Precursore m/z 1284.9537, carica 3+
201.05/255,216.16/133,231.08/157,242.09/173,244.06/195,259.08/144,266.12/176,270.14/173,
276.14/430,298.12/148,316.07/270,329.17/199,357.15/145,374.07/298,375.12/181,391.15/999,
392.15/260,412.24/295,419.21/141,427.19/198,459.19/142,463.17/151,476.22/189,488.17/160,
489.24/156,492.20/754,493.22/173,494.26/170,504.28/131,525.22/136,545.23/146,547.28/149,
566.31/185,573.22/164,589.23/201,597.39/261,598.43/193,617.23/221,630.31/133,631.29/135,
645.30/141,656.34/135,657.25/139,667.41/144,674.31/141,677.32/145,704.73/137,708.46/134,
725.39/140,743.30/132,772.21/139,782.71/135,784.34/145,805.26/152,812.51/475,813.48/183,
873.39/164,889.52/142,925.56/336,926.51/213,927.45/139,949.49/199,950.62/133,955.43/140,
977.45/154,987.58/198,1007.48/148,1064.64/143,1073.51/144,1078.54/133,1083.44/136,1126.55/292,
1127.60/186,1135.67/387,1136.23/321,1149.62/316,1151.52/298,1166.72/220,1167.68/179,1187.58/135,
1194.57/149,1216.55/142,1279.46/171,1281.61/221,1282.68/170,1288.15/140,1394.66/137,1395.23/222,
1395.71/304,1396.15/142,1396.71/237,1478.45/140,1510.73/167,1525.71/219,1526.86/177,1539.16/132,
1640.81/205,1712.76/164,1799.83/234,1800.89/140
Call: FQDLSEGSSISQLSFAEDISADEDDQILSQGKHKK
Conf.: near certain
Monoisotopic mass: 3851.8337 Da; Backbone bonds with an ion: 16 of 34; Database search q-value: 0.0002; Protein match: Ribosomal RNA processing protein 1 homolog B (RRP1B, Q14684); Protein's organism: Homo sapiens
Identified fragments: b3 391.15; y7 812.51; b2 276.14; y8 925.56; b11 1151.52; y3 412.24; y5 597.39; b3 iso1 392.15; y12 1396.71; y25++ 1395.23; y11 1281.61; y10 1166.72; y13 1525.71; y8 iso1 926.51; y14 1640.81; a4 or b9++ 476.22; y7 iso1 813.48; y10 iso1 1167.68; y13 iso1 1526.86; y11 iso1 1282.68; b5-H2O 573.22; b2-NH3 259.08; y6 725.39; y19++ 1078.54; b4 504.28

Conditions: The sample was taken from Homo sapiens. Proximity labeling with split TurboID in HEK293A cells co-transfected with NTD-RRP1B and CTD-PP1g, labeled with biotin for 4 h, to identify proteins near the RRP1B–PP1γ complex. Biotinylated proteins were affinity-purified and either digested on-bead or separated by SDS-PAGE. Recorded for this sample: strain: HEK293A; material: cells; genotype: co-transfected NTD-RRP1B and CTD-PP1g split TurboID; treatment: biotin labeling; time: 4 h biotin labeling; extract: streptavidin affinity purification, on-bead digestion. The peptides result from digestion with trypsin. The mass spectrometer used was LTQ Orbitrap, with HCD as the fragmentation method. MS2 resolution: low (0.5 m/z tolerance).